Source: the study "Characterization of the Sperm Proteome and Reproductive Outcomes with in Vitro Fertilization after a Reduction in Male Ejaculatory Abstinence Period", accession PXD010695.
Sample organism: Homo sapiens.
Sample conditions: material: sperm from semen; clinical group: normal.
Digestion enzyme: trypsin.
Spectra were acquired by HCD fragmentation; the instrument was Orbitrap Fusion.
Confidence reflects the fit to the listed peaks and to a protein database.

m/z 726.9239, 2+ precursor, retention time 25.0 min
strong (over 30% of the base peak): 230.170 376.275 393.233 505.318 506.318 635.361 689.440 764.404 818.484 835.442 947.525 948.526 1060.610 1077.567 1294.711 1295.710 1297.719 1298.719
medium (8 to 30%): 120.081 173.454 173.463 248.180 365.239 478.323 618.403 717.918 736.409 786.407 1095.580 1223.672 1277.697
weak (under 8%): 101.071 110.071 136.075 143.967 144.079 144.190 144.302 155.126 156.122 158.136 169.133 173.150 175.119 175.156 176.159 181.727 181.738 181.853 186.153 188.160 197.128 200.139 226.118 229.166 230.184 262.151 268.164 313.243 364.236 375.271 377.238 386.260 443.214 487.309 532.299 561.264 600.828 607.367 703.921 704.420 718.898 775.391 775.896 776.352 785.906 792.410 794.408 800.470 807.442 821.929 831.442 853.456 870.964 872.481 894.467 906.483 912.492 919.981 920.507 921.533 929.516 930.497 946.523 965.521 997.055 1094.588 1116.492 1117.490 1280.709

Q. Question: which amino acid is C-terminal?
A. Lysine, i.e. K.

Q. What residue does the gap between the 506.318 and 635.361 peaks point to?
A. The difference is 129.043, which corresponds to glutamate (E), residue mass 129.043.

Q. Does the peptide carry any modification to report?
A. Yes. Mods: a TMT 6/10/11-plex tag on the N-terminus and a TMT 6/10/11-plex tag on K8.

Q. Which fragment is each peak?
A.
376.275 y1 +K(tmt)
505.318 y2 +E
618.403 y3 +I
689.440 y4 +A
818.484 y5 +E
947.525 y6 +E
1060.610 y7 +I
393.233 b1 +(tmt)-Y
506.318 b2 +I
635.361 b3 +E
764.404 b4 +E
835.442 b5 +A
948.526 b6 +I
1077.567 b7 +E
487.309 y2-H2O
800.470 y5-H2O
929.516 y6-H2O
365.239 a1
478.323 a2
607.367 a3
736.409 a4
807.442 a5
717.918 precursor-H2O++
443.214 int IEEA
136.075 imm(Y)
230.170 whole tag

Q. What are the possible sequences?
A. (tmt)-YIEEAIEK(tmt) (prob. 0.99)

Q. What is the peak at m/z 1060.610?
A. The m/z 1060.610 peak is y7, meaning the last 7 residues (IEEAIEK), charge 1+.

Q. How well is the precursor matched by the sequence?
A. +3.8 ppm, based on a calculated m/z of 726.9211.

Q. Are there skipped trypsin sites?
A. Zero.

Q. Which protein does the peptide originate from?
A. Glutamine synthetase (GLUL, P15104), residues 269 to 276.